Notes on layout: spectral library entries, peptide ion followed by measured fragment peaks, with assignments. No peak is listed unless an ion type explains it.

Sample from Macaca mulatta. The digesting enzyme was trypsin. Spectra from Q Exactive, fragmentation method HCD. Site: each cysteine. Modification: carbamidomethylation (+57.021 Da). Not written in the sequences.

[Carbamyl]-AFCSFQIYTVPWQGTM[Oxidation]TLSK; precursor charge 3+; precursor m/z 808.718
101.072 = 15 "imm Q"
115.051 = 7 "b(1)"
120.081 = 100 "imm F"
129.102 = 7 "y(1)-H2O"
133.043 = 25 "imm C(cam)"
136.076 = 75 "imm Y"
147.112 = 5 "y(1)"
159.092 = 12 "imm W"
197.129 = 5 "internal-VP"
234.145 = 23 "y(2)"
256.145 = 26 "internal-PW-CO"
262.118 = 41 "b(2)"
276.135 = 12 "internal-FQ"
284.140 = 47 "internal-PW"
363.166 = 7 "internal-SFQ"
389.218 = 5 "internal-FQI"
395.139 = 7 "internal-FCS"
412.199 = 33 "internal-PWQ"
422.151 = 15 "b(3)"
491.171 = 5 "b(4)-H2O"
509.179 = 6 "b(4)"
523.198 = 5 "internal-CSFQ"
573.787 = 5 "y(10)-H2O 2+"
582.790 = 75 "y(10) 2+"
638.240 = 22 "b(5)-H2O"
689.383 = 6 "y(7)-CH4SO"
753.385 = 42 "y(7)"
864.415 = 14 "y(8)-NH3"
881.438 = 27 "y(8)"
897.396 = 26 "b(7)"
1067.519 = 11 "y(9)"
1100.573 = 40 "y(10)-CH4SO"
1164.572 = 98 "y(10)"
ID confidence: 90%

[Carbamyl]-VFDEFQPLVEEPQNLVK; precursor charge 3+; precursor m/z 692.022
101.071 = 7 "imm Q"
102.055 = 7 "imm E"
115.087 = 100 "a(1)"
120.081 = 71 "imm F"
130.086 = 6 "y(1)-NH3"
143.081 = 52 "b(1)"
147.113 = 9 "y(1)"
183.149 = 12 "internal-PL-CO"
211.144 = 13 "internal-PL"
235.106 = 5 "internal-FD-CO"
245.076 = 23 "internal-DE"
246.181 = 3 "y(2)"
263.102 = 17 "internal-FD"
276.134 = 20 "internal-FQ"
290.150 = 6 "b(2)"
310.211 = 6 "internal-PLV"
327.201 = 6 "internal-NLV"
340.161 = 9 "internal-PQN"
349.712 = 9 "y(6) 2+"
387.166 = 3 "b(3)-H2O"
392.144 = 33 "internal-FDE"
405.177 = 9 "b(3)"
439.254 = 5 "internal-PLVE"
453.244 = 8 "internal-PQNL"
473.308 = 6 "y(4)"
520.202 = 5 "internal-DEFQ"
534.218 = 9 "b(4)"
539.212 = 8 "internal-FDEF"
568.299 = 7 "internal-PLVEE"
633.352 = 9 "y(11) 2+"
688.377 = 6 "y(12)-H2O 2+"
698.418 = 45 "y(6)"
827.464 = 13 "y(7)"
956.506 = 27 "y(8)"
1055.569 = 17 "y(9)"
1265.710 = 30 "y(11)"
ID confidence: 85%

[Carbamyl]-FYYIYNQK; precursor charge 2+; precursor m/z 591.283
101.071 = 2 "imm Q"
120.081 = 73 "imm F"
129.102 = 7 "y(1)-H2O"
136.076 = 100 "imm Y"
147.113 = 3 "y(1)"
163.086 = 47 "a(1)"
191.081 = 33 "b(1)"
243.108 = 5 "internal-NQ"
249.160 = 6 "internal-YI-CO"
257.161 = 3 "y(2)-H2O"
258.145 = 5 "y(2)-NH3"
275.171 = 6 "y(2)"
277.155 = 5 "internal-YI"
278.114 = 5 "internal-YN"
299.138 = 6 "internal-YY-CO"
327.134 = 5 "internal-YY"
354.144 = 25 "b(2)"
372.186 = 8 "y(3)-NH3"
389.215 = 17 "y(3)"
406.169 = 2 "internal-YNQ"
440.215 = 2 "internal-YYI"
517.211 = 7 "b(3)"
535.249 = 7 "y(4)-NH3"
552.278 = 26 "y(4)"
665.365 = 21 "y(5)"
811.393 = 2 "y(6)-NH3"
828.424 = 23 "y(6)"
991.482 = 12 "y(7)"
ID confidence: 90%